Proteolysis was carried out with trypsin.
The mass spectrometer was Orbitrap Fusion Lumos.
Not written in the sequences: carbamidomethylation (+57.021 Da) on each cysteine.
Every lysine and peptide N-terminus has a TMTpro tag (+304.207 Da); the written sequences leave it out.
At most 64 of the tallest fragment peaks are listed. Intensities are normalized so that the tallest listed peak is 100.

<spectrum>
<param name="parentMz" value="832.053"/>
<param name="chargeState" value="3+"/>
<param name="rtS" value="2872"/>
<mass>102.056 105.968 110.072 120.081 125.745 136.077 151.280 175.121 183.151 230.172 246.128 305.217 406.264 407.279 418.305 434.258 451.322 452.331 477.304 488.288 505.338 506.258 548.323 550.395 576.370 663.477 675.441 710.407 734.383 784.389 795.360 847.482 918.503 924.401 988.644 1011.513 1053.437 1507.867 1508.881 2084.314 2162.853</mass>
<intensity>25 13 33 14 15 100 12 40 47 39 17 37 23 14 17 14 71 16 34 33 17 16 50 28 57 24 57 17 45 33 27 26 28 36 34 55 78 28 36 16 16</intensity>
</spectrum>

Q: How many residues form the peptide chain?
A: 18 amino acid residues.

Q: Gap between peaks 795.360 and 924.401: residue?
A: The separation is 129.041, consistent with glutamate (E) at residue mass 129.043.

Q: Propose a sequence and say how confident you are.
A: EMDDEEYSCIALGEPLYR
ID confidence: almost certain

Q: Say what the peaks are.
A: 175.12 -> y1; 548.32 -> y4; 734.38 -> y6; 847.48 -> y7; 918.50 -> y8; 434.26 -> b1; 795.36 -> b4; 924.40 -> b5; 1053.44 -> b6; 406.26 -> a1; 102.06 -> Imm-E; 136.08 -> Imm-Y; 305.22 -> tag ion

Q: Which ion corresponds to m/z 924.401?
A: m/z 924.401 represents b5, namely the first 5 residues (EMDDE), charge 1+.

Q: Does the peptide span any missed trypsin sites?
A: None.

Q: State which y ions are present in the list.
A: y1, y4, y6, y7 and y8.

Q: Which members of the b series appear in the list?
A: b1, b4, b5 and b6.